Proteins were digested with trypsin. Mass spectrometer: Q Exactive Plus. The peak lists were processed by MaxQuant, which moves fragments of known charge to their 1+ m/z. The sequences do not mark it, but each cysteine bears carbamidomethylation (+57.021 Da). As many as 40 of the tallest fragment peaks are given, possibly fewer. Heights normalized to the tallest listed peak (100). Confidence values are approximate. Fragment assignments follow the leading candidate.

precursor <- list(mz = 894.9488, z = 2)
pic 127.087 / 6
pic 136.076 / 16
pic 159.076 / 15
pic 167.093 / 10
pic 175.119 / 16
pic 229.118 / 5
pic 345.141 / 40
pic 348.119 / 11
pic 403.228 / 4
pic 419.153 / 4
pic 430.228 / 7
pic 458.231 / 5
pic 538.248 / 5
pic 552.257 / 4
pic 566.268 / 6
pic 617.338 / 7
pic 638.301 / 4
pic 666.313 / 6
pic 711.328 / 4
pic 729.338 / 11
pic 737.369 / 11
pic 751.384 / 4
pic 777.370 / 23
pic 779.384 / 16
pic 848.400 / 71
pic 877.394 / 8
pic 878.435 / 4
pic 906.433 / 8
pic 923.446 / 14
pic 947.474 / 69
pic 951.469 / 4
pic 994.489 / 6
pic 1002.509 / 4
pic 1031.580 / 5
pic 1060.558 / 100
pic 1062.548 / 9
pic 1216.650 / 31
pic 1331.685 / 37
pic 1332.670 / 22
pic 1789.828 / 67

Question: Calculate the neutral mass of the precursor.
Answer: Using (m/z − 1.00728) × 2, the mass is 1787.883 Da.

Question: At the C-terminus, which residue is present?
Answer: Arginine (R)

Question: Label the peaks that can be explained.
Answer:
m/z 159.08: b(2)
m/z 175.12: y(1)
m/z 229.12: int(DI)
m/z 345.14: b(4)
m/z 617.34: y(5)
m/z 711.33: b(8)-H2O
m/z 729.34: b(8)
m/z 777.37: y(6)
m/z 848.40: y(7)
m/z 947.47: y(8)
m/z 1060.56: y(9)
m/z 1216.65: y(11)
m/z 1331.69: y(12)

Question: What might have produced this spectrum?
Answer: SAADIDGVIVACSNLQR (confidence 99%)

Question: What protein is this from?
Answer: Beta-ketodecanoyl-[acyl-carrier-protein] synthase (PA3286, Q9HYV7), residues 91 to 107.